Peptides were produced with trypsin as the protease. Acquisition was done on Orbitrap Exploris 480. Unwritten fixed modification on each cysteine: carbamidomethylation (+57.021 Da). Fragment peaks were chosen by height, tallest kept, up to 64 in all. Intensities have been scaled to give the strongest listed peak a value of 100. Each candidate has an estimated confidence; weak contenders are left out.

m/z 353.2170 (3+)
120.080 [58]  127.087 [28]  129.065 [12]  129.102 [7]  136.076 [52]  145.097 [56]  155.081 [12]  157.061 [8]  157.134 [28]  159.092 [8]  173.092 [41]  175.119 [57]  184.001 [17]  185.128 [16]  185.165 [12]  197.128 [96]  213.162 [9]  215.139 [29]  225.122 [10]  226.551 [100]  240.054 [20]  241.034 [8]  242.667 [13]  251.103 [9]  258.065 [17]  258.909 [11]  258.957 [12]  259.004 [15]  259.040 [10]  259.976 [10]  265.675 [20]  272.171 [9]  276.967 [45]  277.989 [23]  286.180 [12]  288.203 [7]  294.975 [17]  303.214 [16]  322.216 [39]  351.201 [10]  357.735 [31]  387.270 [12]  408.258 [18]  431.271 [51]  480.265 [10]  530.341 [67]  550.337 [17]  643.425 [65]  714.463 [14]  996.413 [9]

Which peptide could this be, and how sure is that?
ELTALVQKR
Confidence: very strong, 99%

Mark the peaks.
175.119 (y1+) | 215.139 (a2+) | 225.122 (b2-H2O+) | 265.675 (y4++) | 303.214 (y2+) | 322.216 (y5++) | 357.735 (y6++) | 408.258 (y7++) | 431.271 (y3+) | 530.341 (y4+) | 643.425 (y5+) | 714.463 (y6+)

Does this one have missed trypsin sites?
Missed sites: 1, after K8.

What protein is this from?
40S ribosomal protein S3 (DAEQUDRAFT_659328, A0A165UB57, Daedalea quercina), residues 68 to 76 (shared; other genes: 1).

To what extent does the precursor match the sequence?
Theoretical m/z = 353.2170, thus error = 0.0 ppm.